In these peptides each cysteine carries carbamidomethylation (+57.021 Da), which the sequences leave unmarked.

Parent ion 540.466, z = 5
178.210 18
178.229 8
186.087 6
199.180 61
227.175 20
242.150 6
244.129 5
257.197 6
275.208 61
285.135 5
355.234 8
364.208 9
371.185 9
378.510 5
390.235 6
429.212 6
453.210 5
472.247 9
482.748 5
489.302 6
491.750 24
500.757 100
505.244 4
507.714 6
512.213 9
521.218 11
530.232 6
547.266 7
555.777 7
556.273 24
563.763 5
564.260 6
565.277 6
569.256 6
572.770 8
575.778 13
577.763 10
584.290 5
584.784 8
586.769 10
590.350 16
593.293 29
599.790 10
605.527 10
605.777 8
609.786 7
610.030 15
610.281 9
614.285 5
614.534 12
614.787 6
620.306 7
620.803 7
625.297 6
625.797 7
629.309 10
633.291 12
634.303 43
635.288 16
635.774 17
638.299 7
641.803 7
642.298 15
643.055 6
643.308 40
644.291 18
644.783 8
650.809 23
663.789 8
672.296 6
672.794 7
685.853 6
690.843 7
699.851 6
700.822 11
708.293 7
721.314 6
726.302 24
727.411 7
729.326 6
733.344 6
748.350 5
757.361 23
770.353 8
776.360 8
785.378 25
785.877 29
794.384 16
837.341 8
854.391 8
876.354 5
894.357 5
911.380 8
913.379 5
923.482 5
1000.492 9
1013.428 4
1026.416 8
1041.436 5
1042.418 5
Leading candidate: LIQFHFHW[+31.9898]GSLDGQGSEHTVDKK, highly likely
Elemental formula: C121H176N34O37; Calculated monoisotopic mass: 2697.2936 Da; Protein: Carbonic anhydrase 2 (CA2, P00918); Position in protein: 90-112; Residues the ladder does not order: F4-F6, W8-G9, S16-E17
Annotated peaks:
500.757,y9(2+)
199.180,a2
275.208,y2
634.303,b10-H2O(2+)
643.308,b10(2+)
785.877,b13(2+)
593.293,y11(2+)
491.750,y9-H2O(2+)
556.273,y10-NH3(2+)
650.809,y12(2+)
757.361,b12(2+)
227.175,b2
590.350,y5
642.298,y12-NH3(2+)
599.790,b9(2+)
472.247,y8(2+)
1000.492,y9
364.208,y6(2+)
584.784,y11-NH3(2+)
770.353,b20(3+)
355.234,b3
641.803,y12-H2O(2+)
638.299,y17(3+)
690.843,b11-H2O(2+)
727.411,y6
555.777,y10-H2O(2+)
257.197,y2-H2O
699.851,b11(2+)
242.150,int. IQ
186.087,int. GQ
429.212,b10(3+)
390.235,y3
489.302,y4
748.350,b12-H2O(2+)
244.129,int. DK
923.482,b7
453.210,int. HTVD
584.290,y11-H2O(2+)
285.135,int. FH
505.244,b12(3+)

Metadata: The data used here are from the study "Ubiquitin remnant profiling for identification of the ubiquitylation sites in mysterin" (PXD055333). Origin (species): Homo sapiens. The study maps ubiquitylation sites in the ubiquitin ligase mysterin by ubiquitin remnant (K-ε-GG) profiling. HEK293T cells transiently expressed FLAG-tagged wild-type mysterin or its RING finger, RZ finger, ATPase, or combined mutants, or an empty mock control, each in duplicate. Sample conditions: strain: HEK293T; material: cells; extract: K-ε-GG ubiquitin remnant peptide enrichment. The enzyme used for digestion was trypsin. Setup: Orbitrap Fusion Lumos, HCD.